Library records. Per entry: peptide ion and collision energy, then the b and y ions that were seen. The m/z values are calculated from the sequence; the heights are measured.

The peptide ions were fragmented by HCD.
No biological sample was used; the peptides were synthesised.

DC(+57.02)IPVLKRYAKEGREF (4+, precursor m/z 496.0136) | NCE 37
999.49(2.2)(y8) 836.43(1.9)(y7) 796.95(29.5)(y13++)
765.39(4.4)(y6) 748.42(60.8)(y12++) 698.89(100.0)(y11++)
642.35(24.8)(y10++) 637.29(10.6)(y5) 578.30(5.1)(y9++)
569.33(3.1)(y14+++) 531.64(87.7)(y13+++) 508.25(13.0)(y4)
499.28(5.7)(y12+++) 466.26(5.0)(y11+++) 389.15(0.9)(b3)
383.20(1.2)(y6++) 276.06(39.3)(b2) 226.12(1.0)(y3++)
166.09(14.4)(y1)

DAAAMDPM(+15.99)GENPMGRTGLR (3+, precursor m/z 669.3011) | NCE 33
910.42(8.3)(y17++) 874.90(22.1)(y16++) 839.38(14.0)(y15++)
773.86(16.8)(y14++) 716.35(100.0)(y13++) 594.30(11.2)(y11++)
501.27(9.5)(y9++) 329.15(16.8)(b4) 288.20(3.3)(y2)
258.11(54.0)(b3) 187.07(49.6)(b2) 175.12(27.3)(y1)

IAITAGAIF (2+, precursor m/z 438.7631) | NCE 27
711.44(39.6)(b8) 692.40(25.3)(y7) 598.36(2.4)(b7)
527.32(21.7)(b6) 185.13(6.4)(b2) 166.09(100.0)(y1)

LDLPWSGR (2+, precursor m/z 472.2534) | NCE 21
830.42(8.8)(y7) 715.39(15.4)(y6) 712.37(0.2)(b6)
625.33(0.3)(b5) 602.30(100.0)(y5) 505.25(11.5)(y4)
439.26(1.3)(b4) 415.71(0.6)(y7++) 358.20(36.2)(y6++)
342.20(19.6)(b3) 319.17(3.8)(y3) 301.66(40.3)(y5++)
253.13(0.2)(y4++) 232.14(1.7)(y2) 229.12(22.5)(b2)
175.12(1.3)(y1)

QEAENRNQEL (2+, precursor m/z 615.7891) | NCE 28
1102.51(14.0)(y9) 1099.48(3.9)(b9) 973.47(100.0)(y8)
970.43(13.7)(b8) 902.43(36.8)(y7) 842.38(16.9)(b7)
773.39(42.2)(y6) 728.33(4.0)(b6) 659.35(14.8)(y5)
550.24(33.8)(b9++) 503.25(2.2)(y4) 487.24(2.9)(y8++)
485.72(5.0)(b8++) 458.19(6.0)(b4) 421.69(18.6)(b7++)
389.20(2.3)(y3) 329.15(9.8)(b3) 261.14(6.7)(y2)
258.11(38.1)(b2) 132.10(20.0)(y1)

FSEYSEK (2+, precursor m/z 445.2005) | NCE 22
742.33(100.0)(y6) 655.29(72.6)(y5) 526.25(35.4)(y4)
364.15(5.3)(b3) 363.19(7.0)(y3) 276.16(2.9)(y2)
235.11(43.4)(b2) 147.11(18.3)(y1)

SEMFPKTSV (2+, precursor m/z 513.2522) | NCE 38
821.39(0.7)(b7) 809.42(2.0)(y7) 678.38(14.3)(y6)
531.31(68.4)(y5) 434.26(17.6)(y4) 348.12(10.0)(b3)
306.17(5.9)(y3) 266.16(2.3)(y5++) 217.08(100.0)(b2)
205.12(5.5)(y2) 118.09(5.4)(y1)

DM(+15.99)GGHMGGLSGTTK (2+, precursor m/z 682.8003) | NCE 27
1117.44(6.2)(b12) 1102.53(19.5)(y12) 1045.51(6.7)(y11)
988.49(13.9)(y10) 959.37(7.9)(b10) 872.34(10.4)(b9)
851.43(42.1)(y9) 720.39(63.4)(y8) 702.23(8.3)(b7)
663.37(10.2)(y7) 645.21(27.1)(b6) 625.29(100.0)(y13++)
551.77(42.4)(y12++) 514.17(26.4)(b5) 494.75(23.6)(y10++)
493.26(15.3)(y5) 406.23(11.1)(y4) 377.11(6.2)(b4)
263.07(14.5)(b2) 248.16(19.3)(y2) 147.11(15.4)(y1)

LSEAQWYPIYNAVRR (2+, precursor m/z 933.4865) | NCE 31
1691.85(7.7)(b14) 1151.63(20.8)(y9) 988.57(60.8)(y8)
878.40(13.1)(b7) 876.94(8.7)(y14++) 833.43(15.8)(y13++)
778.43(4.7)(y6) 768.91(100.0)(y12++) 733.39(16.9)(y11++)
715.34(16.4)(b6) 669.36(14.3)(y10++) 576.32(20.7)(y9++)
529.26(21.9)(b5) 494.79(14.1)(y8++) 401.20(16.7)(b4)
330.17(12.6)(b3) 201.12(12.9)(b2) 175.12(70.8)(y1)

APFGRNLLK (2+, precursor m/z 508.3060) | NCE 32
944.57(7.2)(y8) 869.50(28.2)(b8) 847.51(41.1)(y7)
756.42(24.5)(b7) 700.45(18.6)(y6) 643.42(0.6)(y5)
643.33(4.9)(b6) 529.29(2.0)(b5) 487.32(0.8)(y4)
472.79(100.0)(y8++) 435.25(3.5)(b8++) 424.26(8.0)(y7++)
378.71(13.0)(b7++) 373.28(1.0)(y3) 373.19(0.4)(b4)
350.73(0.4)(y6++) 322.17(1.4)(b6++) 316.17(1.6)(b3)
260.20(9.9)(y2) 169.10(14.8)(b2) 147.11(29.3)(y1)

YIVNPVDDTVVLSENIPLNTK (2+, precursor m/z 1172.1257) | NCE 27
1853.99(19.8)(y17) 1771.91(5.9)(b16) 1756.93(3.6)(y16)
1658.83(7.5)(b15) 1657.86(8.2)(y15) 1542.84(5.4)(y14)
1427.81(6.5)(y13) 1328.71(3.7)(b12) 1326.76(10.4)(y12)
1227.69(28.5)(y11) 1215.63(8.2)(b11) 1128.63(29.0)(y10)
1116.56(8.2)(b10) 1017.49(6.8)(b9) 1015.54(30.8)(y9)
984.52(7.1)(y18++) 928.51(9.3)(y8) 927.50(14.1)(y17++)
916.44(2.0)(b8) 801.41(4.9)(b7) 799.47(6.9)(y7)
686.39(3.9)(b6) 685.42(5.1)(y6) 587.32(5.0)(b5)
572.34(100.0)(y5) 490.27(13.3)(b4) 475.29(2.4)(y4)
376.22(8.2)(b3) 362.20(5.9)(y3) 277.15(26.8)(b2)
248.16(3.6)(y2)